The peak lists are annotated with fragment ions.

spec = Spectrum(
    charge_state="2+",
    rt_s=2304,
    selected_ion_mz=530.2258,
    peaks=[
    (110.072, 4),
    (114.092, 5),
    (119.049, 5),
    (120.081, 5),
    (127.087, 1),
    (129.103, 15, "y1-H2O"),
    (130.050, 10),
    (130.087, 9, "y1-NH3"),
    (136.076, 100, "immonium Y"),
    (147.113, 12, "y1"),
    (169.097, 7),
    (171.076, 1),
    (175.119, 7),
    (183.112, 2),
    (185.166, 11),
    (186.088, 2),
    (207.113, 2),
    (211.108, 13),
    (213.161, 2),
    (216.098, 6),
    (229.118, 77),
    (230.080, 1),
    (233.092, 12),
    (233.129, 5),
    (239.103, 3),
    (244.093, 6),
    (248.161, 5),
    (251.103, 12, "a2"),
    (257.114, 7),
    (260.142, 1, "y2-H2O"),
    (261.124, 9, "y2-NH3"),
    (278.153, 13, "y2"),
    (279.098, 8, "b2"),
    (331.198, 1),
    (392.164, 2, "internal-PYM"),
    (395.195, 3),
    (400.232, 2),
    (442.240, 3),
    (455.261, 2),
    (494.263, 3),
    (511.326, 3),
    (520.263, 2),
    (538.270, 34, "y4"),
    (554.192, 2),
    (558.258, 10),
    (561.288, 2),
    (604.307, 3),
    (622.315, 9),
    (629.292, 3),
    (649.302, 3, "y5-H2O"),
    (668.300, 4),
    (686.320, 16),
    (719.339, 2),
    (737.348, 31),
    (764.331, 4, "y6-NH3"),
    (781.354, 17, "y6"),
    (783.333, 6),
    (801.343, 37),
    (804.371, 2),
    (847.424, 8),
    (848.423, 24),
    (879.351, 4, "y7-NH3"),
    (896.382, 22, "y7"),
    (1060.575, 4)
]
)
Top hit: YDNEPYMK, 99%
Modified residues: none; Molecular formula: C47H66N10O16S; Bond coverage: 5 of 7; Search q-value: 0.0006; Protein: Dynein heavy chain at 62B (Dhc62B, Q7KVA7); Residues: 19-26; Neutral mass: 1058.437 Da; Residues whose order the peaks leave open: N3-E4, P5-Y6

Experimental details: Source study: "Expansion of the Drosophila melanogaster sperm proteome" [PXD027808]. The analysed material came from Drosophila melanogaster. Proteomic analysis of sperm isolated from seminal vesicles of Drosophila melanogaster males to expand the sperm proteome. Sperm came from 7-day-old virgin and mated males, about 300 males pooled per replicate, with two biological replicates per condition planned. Experimental condition: strain: w1118; material: sperm from seminal vesicles; time: 7 days old; medium: cornmeal medium. enzyme=trypsin. Which instrument? Q Exactive.